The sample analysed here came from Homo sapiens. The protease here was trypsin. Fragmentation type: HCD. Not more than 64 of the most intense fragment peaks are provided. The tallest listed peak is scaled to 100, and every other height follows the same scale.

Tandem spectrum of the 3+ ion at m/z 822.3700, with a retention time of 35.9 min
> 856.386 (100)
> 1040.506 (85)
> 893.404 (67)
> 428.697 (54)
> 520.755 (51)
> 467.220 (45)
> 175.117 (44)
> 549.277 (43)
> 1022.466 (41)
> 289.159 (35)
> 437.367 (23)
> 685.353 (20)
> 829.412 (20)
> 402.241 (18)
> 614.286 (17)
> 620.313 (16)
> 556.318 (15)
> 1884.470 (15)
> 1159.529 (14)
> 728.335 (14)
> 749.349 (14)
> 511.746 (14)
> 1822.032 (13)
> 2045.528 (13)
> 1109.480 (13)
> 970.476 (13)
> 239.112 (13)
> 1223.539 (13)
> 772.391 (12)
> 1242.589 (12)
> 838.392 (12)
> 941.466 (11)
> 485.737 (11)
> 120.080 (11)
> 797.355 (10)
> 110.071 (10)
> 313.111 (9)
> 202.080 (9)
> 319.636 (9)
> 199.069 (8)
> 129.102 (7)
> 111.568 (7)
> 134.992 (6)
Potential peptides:
1) HTVEFNQLAMANSEGSEAM(+15.99)LNR, probability 99%
Elemental formula: C101H161N31O37S2
Organism: Homo sapiens
Stretches of unproven order: H1-T2, V3-E4, L8-A9, M10-A11, S13-E14, G15-S16
Peaks accounted for: 856.39 b7 | 1040.51 b9 | 893.40 y8 | 428.70 b7++ | 520.76 b9++ | 467.22 b4 | 175.12 y1 | 549.28 y4 | 289.16 y2 | 685.35 y6-CH4SO | 829.41 y8-CH4SO | 402.24 y3 | 614.29 b5 | 620.31 y5 | 556.32 y5-CH4SO | 1159.53 y11-CH4SO | 728.34 b6 | 749.35 y6 | 511.75 b9-H2O++ | 1109.48 y10 | 239.11 b2 | 772.39 y7-CH4SO | 1242.59 b11 | 120.08 immonium F | 110.07 immonium H | 202.08 int. NS